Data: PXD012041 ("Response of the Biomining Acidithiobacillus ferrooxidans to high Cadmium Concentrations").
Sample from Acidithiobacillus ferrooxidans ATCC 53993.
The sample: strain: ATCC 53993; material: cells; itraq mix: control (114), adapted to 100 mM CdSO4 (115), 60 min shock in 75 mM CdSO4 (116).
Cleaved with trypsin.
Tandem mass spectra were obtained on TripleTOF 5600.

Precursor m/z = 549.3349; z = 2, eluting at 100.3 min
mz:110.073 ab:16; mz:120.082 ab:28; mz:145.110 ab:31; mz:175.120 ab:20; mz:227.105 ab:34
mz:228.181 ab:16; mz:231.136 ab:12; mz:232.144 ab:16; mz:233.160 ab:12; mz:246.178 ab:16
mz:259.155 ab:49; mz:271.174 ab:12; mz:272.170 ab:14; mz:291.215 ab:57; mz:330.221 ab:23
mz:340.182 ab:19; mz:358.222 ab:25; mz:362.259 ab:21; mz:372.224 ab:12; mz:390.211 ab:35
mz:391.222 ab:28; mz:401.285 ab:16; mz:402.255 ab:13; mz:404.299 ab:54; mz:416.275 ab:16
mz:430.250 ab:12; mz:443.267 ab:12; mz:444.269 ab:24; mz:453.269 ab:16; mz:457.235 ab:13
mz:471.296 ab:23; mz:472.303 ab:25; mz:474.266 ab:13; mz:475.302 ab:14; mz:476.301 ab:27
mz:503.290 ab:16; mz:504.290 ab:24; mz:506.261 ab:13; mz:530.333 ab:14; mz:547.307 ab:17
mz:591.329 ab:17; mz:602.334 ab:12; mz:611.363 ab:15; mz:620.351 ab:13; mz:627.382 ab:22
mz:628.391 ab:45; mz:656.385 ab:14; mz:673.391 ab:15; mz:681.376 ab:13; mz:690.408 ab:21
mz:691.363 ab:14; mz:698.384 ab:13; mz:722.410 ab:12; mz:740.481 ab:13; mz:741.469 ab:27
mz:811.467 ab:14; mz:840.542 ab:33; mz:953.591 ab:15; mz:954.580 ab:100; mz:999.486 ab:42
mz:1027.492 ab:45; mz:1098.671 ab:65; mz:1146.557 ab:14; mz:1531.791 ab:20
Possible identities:
1) [iTRAQ4plex]-NVLPELLR (confidence 0.90)
Modifications: an iTRAQ 4-plex tag on the N-terminus
Formula: C47[13C]3H88N13[15N]O13
Calculated monoisotopic mass: 1096.6726 Da
Precursor error: -15.8 ppm
Intensity explained: 17%
Bonds covered: 6 of 7
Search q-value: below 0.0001
Protein match: Orotidine 5'-phosphate decarboxylase (pyrF, B7J787)
Residues: 170-177
Neutral mass: 1096.655 Da
Order not shown by the fragments: none
Ion assignments: 175.120 y1, 401.285 y3, 530.333 y4, 627.382 y5, 740.481 y6, 259.155 b1, 358.222 b2, 471.296 b3, 271.174 y2-NH3, 330.221 a2, 145.110 intact tag